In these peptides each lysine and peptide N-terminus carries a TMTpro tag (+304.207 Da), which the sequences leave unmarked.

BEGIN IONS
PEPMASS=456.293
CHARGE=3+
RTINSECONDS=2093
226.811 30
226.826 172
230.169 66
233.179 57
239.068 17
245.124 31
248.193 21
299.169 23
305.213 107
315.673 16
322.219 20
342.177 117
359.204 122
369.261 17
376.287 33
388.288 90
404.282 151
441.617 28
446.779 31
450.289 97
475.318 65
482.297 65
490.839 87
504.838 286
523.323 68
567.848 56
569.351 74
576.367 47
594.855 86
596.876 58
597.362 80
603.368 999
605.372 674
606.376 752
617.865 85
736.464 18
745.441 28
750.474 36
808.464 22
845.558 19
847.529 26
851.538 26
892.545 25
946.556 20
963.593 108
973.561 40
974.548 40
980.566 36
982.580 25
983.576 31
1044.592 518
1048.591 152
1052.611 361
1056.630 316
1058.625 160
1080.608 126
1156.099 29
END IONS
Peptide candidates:
#1 VATKPSR 99%
PTMs: only the fixed ones; Formula: C48[13C]14H109N13[15N]4O16; Calculated monoisotopic mass: 1365.8589 Da; Taxon: Bdellovibrio bacteriovorus; Neutral mass: 1365.857 Da
Fragment assignments:
ion	m/z
y2-NH3	245.124
intact tag	305.213
y3-NH3	342.177
y3	359.204
a1	376.287
b1	404.282
y5²⁺	446.779
p-H2O³⁺	450.289
b2	475.318
y6²⁺	482.297
b4²⁺	504.838
b3	576.367
b6²⁺	596.876
y5	892.545
y6-NH3	946.556
y6	963.593

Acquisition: Sample species: Bdellovibrio bacteriovorus HD100. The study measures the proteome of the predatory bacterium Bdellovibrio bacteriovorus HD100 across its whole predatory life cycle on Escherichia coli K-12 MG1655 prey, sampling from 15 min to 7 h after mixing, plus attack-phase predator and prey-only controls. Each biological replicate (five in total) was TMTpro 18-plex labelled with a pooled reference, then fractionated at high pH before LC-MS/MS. The protease used was trypsin. Acquisition was done on Orbitrap Fusion Lumos.